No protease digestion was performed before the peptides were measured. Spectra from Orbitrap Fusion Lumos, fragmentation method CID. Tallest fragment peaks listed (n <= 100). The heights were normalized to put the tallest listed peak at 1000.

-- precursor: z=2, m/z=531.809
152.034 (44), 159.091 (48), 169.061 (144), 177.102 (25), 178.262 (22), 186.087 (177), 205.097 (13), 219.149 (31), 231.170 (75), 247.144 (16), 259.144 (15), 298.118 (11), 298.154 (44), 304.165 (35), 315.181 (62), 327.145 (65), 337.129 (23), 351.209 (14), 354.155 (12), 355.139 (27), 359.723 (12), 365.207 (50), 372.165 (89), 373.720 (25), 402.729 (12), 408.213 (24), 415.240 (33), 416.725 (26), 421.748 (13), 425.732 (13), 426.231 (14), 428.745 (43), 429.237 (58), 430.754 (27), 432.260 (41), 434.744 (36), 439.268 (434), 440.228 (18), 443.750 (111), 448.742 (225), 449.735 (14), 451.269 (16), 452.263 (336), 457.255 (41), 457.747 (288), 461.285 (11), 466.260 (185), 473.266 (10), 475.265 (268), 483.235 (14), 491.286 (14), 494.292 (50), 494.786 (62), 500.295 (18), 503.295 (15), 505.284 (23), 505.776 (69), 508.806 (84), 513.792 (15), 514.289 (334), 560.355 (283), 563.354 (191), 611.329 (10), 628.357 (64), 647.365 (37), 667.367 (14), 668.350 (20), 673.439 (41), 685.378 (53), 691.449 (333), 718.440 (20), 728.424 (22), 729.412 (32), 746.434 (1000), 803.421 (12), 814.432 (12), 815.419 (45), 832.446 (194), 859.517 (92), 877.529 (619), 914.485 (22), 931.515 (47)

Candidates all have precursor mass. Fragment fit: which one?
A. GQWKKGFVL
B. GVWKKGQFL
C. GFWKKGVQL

A

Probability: 0.99
Peaks accounted for:
877.529,y7
439.268,y7(2+)
691.449,y6
457.747,b8-NH3(2+)
832.446,b7
563.354,y5
466.260,b8(2+)
186.087,b2
169.061,b2-NH3
372.165,b3
231.170,y2
628.357,b5
315.181,internal WK
494.786,y8-NH3(2+)
685.378,b6
159.091,immonium W
931.515,b8
815.419,b7-NH3
432.260,internal KGFV
457.255,b8-H2O(2+)
304.165,internal GFV
219.149,internal FV-CO
430.754,y7-NH3(2+)
355.139,b3-NH3
416.725,b7(2+)
177.102,internal GF-CO
408.213,b7-NH3(2+)
914.485,b8-NH3
668.350,b6-NH3
500.295,internal WKKG
247.144,internal FV
503.295,y8(2+)
667.367,b6-H2O
483.235,b4-NH3
205.097,internal GF
814.432,b7-H2O
354.155,b3-H2O
461.285,internal KKGF
611.329,b5-NH3